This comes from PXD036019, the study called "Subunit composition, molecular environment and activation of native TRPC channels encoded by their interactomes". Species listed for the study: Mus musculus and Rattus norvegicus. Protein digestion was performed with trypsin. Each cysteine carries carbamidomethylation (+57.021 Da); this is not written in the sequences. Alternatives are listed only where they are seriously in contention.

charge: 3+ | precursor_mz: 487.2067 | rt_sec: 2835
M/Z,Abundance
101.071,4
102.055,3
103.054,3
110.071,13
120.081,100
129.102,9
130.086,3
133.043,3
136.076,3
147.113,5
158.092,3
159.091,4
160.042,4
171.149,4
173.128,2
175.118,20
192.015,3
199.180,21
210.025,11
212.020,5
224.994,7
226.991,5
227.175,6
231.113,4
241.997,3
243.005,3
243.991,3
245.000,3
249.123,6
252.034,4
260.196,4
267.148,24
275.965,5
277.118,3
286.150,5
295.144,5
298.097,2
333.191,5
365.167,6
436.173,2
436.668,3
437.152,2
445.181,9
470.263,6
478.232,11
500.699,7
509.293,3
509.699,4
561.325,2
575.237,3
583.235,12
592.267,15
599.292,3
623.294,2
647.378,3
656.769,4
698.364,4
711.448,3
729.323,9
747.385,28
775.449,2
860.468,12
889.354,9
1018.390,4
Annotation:
  120.081 imm. F
  267.148 a2
  175.118 y1
  592.267 y5
  110.071 imm. H
  583.235 y9^2+
  729.323 y6
  445.181 y7^2+
  889.354 y7
  500.699 y8-H2O^2+
  365.167 y6^2+
  249.123 int(FE-CO)
  295.144 b2
  509.699 y8^2+
  1018.390 y8
  656.769 y10^2+
  133.043 imm. C(cam)
  277.118 int(FE)
  436.668 y7-NH3^2+
  575.237 y5-NH3
  158.092 y1-NH3
  102.055 imm. E
  298.097 int(CH)
  437.152 int(FEC)
  436.173 y7-H2O^2+
Peptide: FFFECHNSTDR (prob. 99%)
Molecular formula: C64H86N18O20S
Theoretical neutral mass: 1458.5986 Da
Error: -0.3 ppm
Matched intensity: 55%
Source protein: Protein unc-13 homolog C (Unc13c, Q8K0T7)
Neutral mass: 1458.598 Da
Order taken from the database: N7-D10